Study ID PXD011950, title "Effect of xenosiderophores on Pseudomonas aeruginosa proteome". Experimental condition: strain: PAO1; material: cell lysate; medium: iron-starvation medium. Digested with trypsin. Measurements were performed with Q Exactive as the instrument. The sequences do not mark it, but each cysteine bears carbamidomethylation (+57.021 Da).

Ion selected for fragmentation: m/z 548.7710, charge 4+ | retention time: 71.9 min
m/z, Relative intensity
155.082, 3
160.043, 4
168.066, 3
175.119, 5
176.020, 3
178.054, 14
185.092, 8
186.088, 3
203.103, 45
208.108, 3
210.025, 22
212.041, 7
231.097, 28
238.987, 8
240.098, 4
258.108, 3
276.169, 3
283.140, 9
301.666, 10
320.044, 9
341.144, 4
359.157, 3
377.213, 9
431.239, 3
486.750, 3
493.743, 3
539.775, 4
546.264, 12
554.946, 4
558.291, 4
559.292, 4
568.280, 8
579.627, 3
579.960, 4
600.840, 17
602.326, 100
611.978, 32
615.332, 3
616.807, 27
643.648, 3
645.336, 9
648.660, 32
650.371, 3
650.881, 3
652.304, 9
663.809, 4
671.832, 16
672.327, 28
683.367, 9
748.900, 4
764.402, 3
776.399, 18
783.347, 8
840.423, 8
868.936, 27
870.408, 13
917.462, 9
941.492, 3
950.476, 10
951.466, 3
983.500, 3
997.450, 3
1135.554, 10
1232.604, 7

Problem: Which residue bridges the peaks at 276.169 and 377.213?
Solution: Gap: 101.044 | Match: threonine (T) | Residue mass: 101.048

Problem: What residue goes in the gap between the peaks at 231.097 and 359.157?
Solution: Observed difference: 128.060. Matching residue: glutamine (Q). Residue mass: 128.059.

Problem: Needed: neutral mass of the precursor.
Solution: Computed: 2191.055 Da. Method: (m/z − 1.00728) × 4.

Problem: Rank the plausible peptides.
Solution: TEQPGQGEHLRELDPQTTR (99%)

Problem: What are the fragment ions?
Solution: int(PG) = 155.082, y1 = 175.119, int(GQ) = 186.088, a2 = 203.103, b2 = 231.097, int(EQ-18) = 240.098, int(EQ) = 258.108, y2 = 276.169, int(QPG) = 283.140, y5^2 = 301.666, b3-18 = 341.144, b3 = 359.157, y3 = 377.213, y9^2 = 558.291, y15^3 = 579.627, y15^3 iso1 = 579.960, y5 = 602.326, y16^3 = 611.978, y11^2 = 683.367, y13^2 = 776.399, y14^2 = 840.423, y15^2 = 868.936, y16^2 = 917.462

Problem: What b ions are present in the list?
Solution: b2 and b3.

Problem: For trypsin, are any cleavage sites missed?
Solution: 1; cleavage was missed after R11.

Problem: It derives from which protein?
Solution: Probable non-ribosomal peptide synthetase (PA2402, Q9I179), residues 1747 to 1765.

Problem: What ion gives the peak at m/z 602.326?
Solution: That's y5 at m/z 602.326, in other words the last 5 residues (PQTTR), charge 1+.